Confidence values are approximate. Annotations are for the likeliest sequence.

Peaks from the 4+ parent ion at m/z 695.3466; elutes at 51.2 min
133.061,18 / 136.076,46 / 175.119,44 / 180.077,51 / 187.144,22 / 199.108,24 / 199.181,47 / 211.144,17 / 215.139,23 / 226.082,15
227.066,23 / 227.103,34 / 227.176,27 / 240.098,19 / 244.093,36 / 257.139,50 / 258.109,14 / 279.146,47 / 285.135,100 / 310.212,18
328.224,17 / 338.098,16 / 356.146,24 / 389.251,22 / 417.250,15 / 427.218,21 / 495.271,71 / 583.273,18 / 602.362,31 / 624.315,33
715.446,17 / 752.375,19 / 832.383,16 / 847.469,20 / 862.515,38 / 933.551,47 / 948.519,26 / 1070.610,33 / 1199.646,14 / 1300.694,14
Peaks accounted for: 175.12 [y1], 389.25 [y3], 602.36 [y5], 715.45 [y6], 862.52 [y7], 933.55 [y8], 1070.61 [y9], 1199.65 [y10], 1300.69 [y11], 285.14 [b2], 495.27 [b4], 624.32 [b5], 752.38 [b6], 257.14 [a2], 187.14 [int(LT-CO)], 199.11 [int(PE-CO)], 211.14 [int(PL)], 215.14 [int(LT)], 227.10 [int(PE)], 240.10 [int(EQ-H2O)], 244.09 [int(QD)], 258.11 [int(EQ)], 356.15 [int(PEE)], 583.27 [int(PLEQD)]
Leading candidate: HFPLEQDQPEEQTEHAFINVLTR
Reliability: 0.99
Modified residues: none
Monoisotopic mass: 2777.3409 Da
Matched intensity: 64%
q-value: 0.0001
Protein: Fatty acid synthase (FASN, F7DDN1)
Location: 1598-1620
Species: Equus caballus
Observed mass: 2777.357 Da

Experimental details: Sample species: Equus caballus. Sample conditions: material: synovial fluid; health: healthy; collection: post mortem, abattoir; extract: ProteoMiner low-abundance protein enrichment, on-bead tryptic digest. The digestion used trypsin. Tandem mass spectra were obtained on Q Exactive.